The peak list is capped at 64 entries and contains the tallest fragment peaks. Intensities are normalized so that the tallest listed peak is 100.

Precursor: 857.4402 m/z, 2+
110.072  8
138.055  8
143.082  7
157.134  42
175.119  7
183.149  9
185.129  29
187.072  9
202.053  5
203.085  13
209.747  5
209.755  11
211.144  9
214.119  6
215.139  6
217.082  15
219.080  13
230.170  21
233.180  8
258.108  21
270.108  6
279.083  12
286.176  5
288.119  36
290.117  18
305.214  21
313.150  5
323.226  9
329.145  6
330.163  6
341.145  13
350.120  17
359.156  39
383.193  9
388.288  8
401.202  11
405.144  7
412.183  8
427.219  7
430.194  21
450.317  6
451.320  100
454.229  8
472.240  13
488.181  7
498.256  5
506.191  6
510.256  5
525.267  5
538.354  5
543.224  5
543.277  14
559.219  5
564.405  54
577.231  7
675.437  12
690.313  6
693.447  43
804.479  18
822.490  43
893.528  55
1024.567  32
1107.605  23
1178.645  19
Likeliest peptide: AITDAAM(+15.99)MAEELK(+304.21)
Assignment confidence: high
Modifications: oxidation on M7 and a TMTpro tag on K13
Elemental formula: C66[13C]7H125N15[15N]2O25S2
Monoisotopic mass: 1712.8649 Da
Error: +0.5 ppm
Explained intensity: 77%
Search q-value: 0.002
Observed mass: 1712.866 Da
Peak assignments: AA internal = 143.082; a2 = 157.134; b2 = 185.129; DA internal = 187.072; MA internal = 203.085; IT internal = 215.139; TD internal = 217.082; AM(+15.99) internal = 219.080; DAA internal = 258.108; TDA-H2O internal = 270.108; M(+15.99)M internal = 279.083; b3 = 286.176; TDA internal = 288.119; AAM(+15.99) internal = 290.117; tag ion = 305.214; AM(+15.99)M internal = 350.120; TDAA internal = 359.156; b4-H2O = 383.193; b4 = 401.202; DAAM(+15.99) internal = 405.144; y1 = 451.320; b5-H2O = 454.229; b5 = 472.240; b6-H2O = 525.267; b6 = 543.277; y2 = 564.405; y3-H2O = 675.437; b7 = 690.313; y3 = 693.447; y4-H2O = 804.479; y4 = 822.490; y5 = 893.528; y6 = 1024.567; y7-CH4SO = 1107.605; y8-CH4SO = 1178.645

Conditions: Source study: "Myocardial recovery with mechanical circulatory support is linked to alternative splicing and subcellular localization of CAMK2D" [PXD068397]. In terms of species, the sample is from Homo sapiens. Peptides were produced with trypsin as the protease. The instrument was Q Exactive HF-X. Peaks come from MaxQuant's processed lists, in which most multiply charged fragments are given as 1+.